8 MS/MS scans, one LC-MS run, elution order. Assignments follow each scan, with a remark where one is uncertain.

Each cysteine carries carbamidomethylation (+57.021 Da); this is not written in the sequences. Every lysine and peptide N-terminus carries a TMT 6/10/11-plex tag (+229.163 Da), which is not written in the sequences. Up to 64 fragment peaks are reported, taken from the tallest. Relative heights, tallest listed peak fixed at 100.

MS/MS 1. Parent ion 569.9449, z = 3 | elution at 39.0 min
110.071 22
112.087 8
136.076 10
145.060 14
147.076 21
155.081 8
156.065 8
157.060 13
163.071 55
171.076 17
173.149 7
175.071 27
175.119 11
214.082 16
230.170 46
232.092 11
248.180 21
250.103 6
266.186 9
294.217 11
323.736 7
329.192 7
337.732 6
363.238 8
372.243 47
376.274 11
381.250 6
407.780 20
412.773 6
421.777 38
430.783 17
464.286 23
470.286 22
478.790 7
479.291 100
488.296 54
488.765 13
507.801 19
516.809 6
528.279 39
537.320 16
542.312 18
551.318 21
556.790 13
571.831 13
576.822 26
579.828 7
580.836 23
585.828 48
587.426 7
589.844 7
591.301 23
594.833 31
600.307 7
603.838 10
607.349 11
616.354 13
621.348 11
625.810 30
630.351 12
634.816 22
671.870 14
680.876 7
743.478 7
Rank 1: KSSVN(deam)GS(ph)SATSSG (30%)
Fragment assignments: y(2)-18 145.060, int SS-28 147.076, int SS-18 157.060, y(2) 163.071, int SS 175.071, whole tag 230.170, y(3)-18 232.092, y(3) 250.103, b(1)(2+) 294.217, b(2)(2+) 337.732, b(3)-18(2+) 372.243, b(3)(2+) 381.250, b(4)-18(2+) 421.777, b(4)(2+) 430.783, b(5)-18(2+) 479.291, b(5)(2+) 488.296, b(6)-18(2+) 507.801, b(6)(2+) 516.809, b(7)-98(2+) 551.318, b(1) 587.426, b(7)-18(2+) 591.301, b(8)-98(2+) 594.833, b(7)(2+) 600.307, b(9)-98(2+) 630.351, b(8)-18(2+) 634.816, b(10)-98(2+) 680.876, b(3)-18 743.478

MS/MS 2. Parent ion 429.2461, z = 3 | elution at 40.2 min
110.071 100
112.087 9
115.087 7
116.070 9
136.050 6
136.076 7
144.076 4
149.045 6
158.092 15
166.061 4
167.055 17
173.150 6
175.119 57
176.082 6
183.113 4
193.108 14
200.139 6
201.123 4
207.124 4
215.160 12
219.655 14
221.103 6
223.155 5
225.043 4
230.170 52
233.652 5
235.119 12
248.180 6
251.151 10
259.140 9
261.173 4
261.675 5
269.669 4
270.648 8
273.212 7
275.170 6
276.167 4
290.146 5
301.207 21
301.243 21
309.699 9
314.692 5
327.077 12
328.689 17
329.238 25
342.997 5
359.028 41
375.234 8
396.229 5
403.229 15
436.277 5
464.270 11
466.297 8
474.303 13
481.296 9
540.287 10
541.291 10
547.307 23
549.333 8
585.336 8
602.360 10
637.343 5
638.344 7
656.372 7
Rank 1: AYT(-h2o)HQVVTR (90%)
Fragment assignments: Imm-H 110.071, Imm-R-17 112.087, Imm-Y 136.076, y(1)-17 158.092, y(1) 175.119, whole tag 230.170, y(2)-17 259.140, a(1) 273.212, y(2) 276.167, b(1) 301.207, y(3) 375.234, a(2) 436.277, b(2) 464.270, y(4) 474.303, b(3) 547.307, y(5)-17 585.336, y(5) 602.360

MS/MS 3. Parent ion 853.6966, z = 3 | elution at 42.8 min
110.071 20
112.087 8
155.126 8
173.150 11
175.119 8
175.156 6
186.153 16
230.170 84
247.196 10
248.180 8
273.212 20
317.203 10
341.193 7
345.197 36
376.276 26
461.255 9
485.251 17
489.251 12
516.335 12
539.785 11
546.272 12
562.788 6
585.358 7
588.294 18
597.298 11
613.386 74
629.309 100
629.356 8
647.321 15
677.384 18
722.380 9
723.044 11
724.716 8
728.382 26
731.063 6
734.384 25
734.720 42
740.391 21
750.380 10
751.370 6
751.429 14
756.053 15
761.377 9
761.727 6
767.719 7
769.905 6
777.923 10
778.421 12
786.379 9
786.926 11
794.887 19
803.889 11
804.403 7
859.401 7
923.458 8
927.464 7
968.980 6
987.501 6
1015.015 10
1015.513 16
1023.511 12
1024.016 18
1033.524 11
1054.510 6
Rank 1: DGSGTPSRHS(ph)LSGS(ph)S(ph)PGM(ox)K (35%); DGSGTPSRHS(ph)LS(ph)GSS(ph)PGM(ox)K (30%); DGSGTPS(ph)RHSLSGS(ph)S(ph)PGM(ox)K (10%); DGSGTPS(ph)RHSLS(ph)GSS(ph)PGM(ox)K (10%)
Fragment assignments under the best match: Imm-H 110.071, Imm-R-17 112.087, whole tag 230.170, a(1) 317.203, int PSR 341.193, b(1) 345.197, y(1) 376.276, a(3) 461.255, b(8)-18(2+) 485.251, b(3) 489.251, y(3)-64 516.335, b(4) 546.272, b(9)(2+) 562.788, b(10)-98(2+) 597.298, y(4)-64 613.386, b(5)-18 629.309, b(5) 647.321, y(4) 677.384, b(8) 987.501

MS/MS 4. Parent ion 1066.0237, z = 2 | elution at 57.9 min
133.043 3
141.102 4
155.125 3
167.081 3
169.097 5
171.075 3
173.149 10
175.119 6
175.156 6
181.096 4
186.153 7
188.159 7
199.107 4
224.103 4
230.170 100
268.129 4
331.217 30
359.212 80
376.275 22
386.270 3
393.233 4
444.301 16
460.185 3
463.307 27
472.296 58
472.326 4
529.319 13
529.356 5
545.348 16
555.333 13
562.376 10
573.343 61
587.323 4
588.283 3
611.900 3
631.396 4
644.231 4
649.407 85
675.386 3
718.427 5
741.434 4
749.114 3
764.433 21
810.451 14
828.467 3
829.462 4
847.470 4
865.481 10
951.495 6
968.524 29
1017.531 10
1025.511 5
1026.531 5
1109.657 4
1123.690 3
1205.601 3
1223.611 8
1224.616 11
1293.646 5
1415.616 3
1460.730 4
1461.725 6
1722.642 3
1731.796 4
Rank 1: ELTPASPT(ph)CTN(deam)SVSK (90%)
Fragment assignments: Imm-C(cam) 133.043, int PA-28 141.102, int PA 169.097, int TP-18 181.096, int TP 199.107, whole tag 230.170, a(1) 331.217, b(1) 359.212, y(1) 376.275, a(2) 444.301, y(2) 463.307, b(2) 472.296, a(3) 545.348, b(3)-18 555.333, y(3) 562.376, b(3) 573.343, y(4)-18 631.396, y(4) 649.407, b(5) 741.434, y(5) 764.433, b(6)-18 810.451, b(6) 828.467, y(6)-18 847.470, y(6) 865.481, y(7) 1025.511, y(9)-98 1205.601, y(12)-98 1460.730, y(12)-98 iso1 1461.725

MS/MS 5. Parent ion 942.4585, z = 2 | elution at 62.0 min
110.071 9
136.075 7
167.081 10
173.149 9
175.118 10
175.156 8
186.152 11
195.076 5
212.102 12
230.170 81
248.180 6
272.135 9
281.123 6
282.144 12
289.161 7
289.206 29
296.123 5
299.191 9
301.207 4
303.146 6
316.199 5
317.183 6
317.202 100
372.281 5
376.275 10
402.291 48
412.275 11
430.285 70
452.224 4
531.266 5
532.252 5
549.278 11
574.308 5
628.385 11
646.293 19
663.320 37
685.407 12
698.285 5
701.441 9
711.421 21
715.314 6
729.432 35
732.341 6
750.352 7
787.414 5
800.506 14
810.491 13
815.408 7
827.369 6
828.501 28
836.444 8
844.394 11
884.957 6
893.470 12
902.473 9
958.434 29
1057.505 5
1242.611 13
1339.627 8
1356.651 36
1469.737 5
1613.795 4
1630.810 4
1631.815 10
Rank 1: SLPTTVPES(ph)PNYRN (98%)
Fragment assignments: Imm-Y 136.075, int PN 212.102, whole tag 230.170, y(2)-17 272.135, y(2) 289.161, a(1) 289.206, b(1) 317.202, a(2) 402.291, b(2)-18 412.275, b(2) 430.285, y(3) 452.224, int PNYR 531.266, b(4) 628.385, y(5)-17 646.293, y(5) 663.320, a(5) 701.441, b(5)-18 711.421, b(5) 729.432, y(6)-98 732.341, a(6) 800.506, b(6)-18 810.491, b(6) 828.501, p-98(2+) 893.470, y(8)-98 958.434, y(9)-98 1057.505, y(12)-98 1356.651, y(13)-98 1469.737

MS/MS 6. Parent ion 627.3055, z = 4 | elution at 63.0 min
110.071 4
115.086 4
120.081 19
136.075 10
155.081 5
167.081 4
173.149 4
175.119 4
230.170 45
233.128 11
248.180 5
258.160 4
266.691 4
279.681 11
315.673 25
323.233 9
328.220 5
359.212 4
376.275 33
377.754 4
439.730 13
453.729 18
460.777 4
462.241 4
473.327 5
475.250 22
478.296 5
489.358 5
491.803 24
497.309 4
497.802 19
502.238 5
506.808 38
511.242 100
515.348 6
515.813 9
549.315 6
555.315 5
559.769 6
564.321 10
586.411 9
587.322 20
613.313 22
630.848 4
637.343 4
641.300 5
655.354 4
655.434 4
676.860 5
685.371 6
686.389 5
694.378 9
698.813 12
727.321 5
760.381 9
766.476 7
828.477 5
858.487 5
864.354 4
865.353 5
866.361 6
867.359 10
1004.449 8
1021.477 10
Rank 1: ERDFEDPYN(deam)GPGS(ph)SLRK (90%)
Fragment assignments: Imm-F 120.081, Imm-Y 136.075, int GP 155.081, whole tag 230.170, b(2)(2+) 258.160, y(2)(2+) 266.691, b(3)(2+) 315.673, y(3)(2+) 323.233, b(1) 359.212, y(1) 376.275, b(5)(2+) 453.729, y(7)-98(2+) 478.296, b(6)-18(2+) 502.238, y(8)-98(2+) 506.808, b(6)(2+) 511.242, y(2)-17 515.348, b(7)(2+) 559.769, y(9)-98(2+) 564.321, y(9)(2+) 613.313, b(8)(2+) 641.300, y(11)-98(2+) 694.378, b(9)(2+) 698.813, b(10)(2+) 727.321, b(4)-17 760.381, b(6)-17 1004.449, b(6) 1021.477

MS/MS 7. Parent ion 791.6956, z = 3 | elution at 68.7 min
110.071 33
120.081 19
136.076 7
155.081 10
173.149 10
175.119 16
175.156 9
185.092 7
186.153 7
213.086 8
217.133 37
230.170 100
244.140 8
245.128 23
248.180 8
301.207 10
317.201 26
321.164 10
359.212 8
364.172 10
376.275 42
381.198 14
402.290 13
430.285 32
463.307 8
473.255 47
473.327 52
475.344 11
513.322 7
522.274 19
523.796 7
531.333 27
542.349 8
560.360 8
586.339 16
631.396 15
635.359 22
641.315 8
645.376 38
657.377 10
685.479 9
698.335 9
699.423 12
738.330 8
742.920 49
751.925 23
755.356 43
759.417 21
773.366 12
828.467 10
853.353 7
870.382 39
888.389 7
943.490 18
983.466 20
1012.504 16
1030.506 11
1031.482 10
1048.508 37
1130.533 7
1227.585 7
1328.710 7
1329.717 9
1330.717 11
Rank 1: SITNNSSDPFLNGGPYHS(ph)R selected as M+1 (85%)
Fragment assignments: Imm-H 110.071, Imm-F 120.081, Imm-Y 136.076, y(1) 175.119, whole tag 230.170, y(2)-98 244.140, b(1) 317.201, y(5)-98(2+) 321.164, y(3)-98 381.198, a(2) 402.290, b(2) 430.285, b(3)-18 513.322, b(3) 531.333, y(5)-98 641.315, b(4) 645.376, y(6)-98 698.335, y(7)-98 755.356, b(5) 759.417, b(8)-18 1030.506, b(8)-17 1031.482, b(8) 1048.508

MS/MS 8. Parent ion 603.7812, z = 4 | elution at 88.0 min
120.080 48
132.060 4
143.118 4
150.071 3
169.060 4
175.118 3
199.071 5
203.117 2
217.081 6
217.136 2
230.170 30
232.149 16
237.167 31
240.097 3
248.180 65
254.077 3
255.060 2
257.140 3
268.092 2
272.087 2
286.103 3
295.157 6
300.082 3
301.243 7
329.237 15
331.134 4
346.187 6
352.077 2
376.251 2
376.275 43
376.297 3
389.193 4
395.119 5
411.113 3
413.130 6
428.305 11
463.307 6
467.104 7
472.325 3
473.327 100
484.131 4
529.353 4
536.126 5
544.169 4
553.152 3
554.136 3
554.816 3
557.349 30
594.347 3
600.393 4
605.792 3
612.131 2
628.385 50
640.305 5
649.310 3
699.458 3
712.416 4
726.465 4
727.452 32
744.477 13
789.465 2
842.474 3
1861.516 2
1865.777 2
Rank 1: VVEAVN(deam)S(ph)DSDS(ph)EFGIPK (65%); VVEAVNS(ph)DSDS(ph)EFGIPK selected as M+1 (5%); VVEAVNS(ph)DS(ph)DSEFGIPK selected as M+1 (5%)
Fragment assignments under the best match: Imm-F 120.080, whole tag 230.170, y(2)(2+) 237.167, a(1) 301.243, b(1) 329.237, y(1) 376.275, b(2) 428.305, y(2) 473.327, a(3) 529.353, b(3) 557.349, a(4) 600.393, b(4) 628.385, a(5) 699.458, b(5) 727.452, b(6) 842.474

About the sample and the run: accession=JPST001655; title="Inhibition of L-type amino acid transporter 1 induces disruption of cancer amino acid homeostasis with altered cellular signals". The specimen is from Homo sapiens. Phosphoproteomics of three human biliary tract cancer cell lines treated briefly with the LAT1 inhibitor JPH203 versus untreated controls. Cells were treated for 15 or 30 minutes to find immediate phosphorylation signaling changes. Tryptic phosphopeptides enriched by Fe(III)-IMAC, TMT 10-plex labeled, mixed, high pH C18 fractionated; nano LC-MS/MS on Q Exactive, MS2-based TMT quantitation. Sample conditions: material: biliary tract cancer cells; strain: KKU-100; time: 15 min; extract: Fe(III)-IMAC phosphopeptide enrichment. Proteins were subjected to digestion with trypsin. Mass spectrometer used: Q Exactive.